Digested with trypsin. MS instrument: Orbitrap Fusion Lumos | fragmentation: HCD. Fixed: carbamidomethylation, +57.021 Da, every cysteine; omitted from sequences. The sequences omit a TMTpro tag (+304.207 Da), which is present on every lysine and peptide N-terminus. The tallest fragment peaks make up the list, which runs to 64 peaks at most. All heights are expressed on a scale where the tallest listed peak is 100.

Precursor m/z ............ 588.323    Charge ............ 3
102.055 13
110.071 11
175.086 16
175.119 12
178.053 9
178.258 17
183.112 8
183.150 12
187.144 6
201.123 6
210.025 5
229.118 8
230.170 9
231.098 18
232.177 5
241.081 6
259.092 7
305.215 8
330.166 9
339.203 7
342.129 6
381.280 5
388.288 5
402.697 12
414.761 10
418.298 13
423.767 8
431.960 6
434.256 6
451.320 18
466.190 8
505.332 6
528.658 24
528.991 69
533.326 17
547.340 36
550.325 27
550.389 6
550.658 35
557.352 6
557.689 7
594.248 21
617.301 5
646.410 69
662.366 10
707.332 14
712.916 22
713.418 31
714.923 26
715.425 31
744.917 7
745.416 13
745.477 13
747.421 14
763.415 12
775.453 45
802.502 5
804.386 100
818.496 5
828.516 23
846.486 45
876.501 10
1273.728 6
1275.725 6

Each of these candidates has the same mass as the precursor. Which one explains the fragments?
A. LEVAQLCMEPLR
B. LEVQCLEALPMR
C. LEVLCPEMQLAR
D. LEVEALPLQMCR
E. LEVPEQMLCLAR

Candidate D: LEVEALPLQMCR. A count of matched b and y ions gives 4 for A, 4 for B, 4 for C, 11 for D and 4 for E.

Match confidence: almost certain
Labelled peaks:
175.119	y_1
466.190	y_3
594.248	y_4
707.332	y_5
804.386	y_6
402.697	y_6++
418.298	b_1
547.340	b_2
646.410	b_3
775.453	b_4
846.486	b_5
818.496	a_5
339.203	int PLQ
102.055	imm(E)
305.215	cleaved tag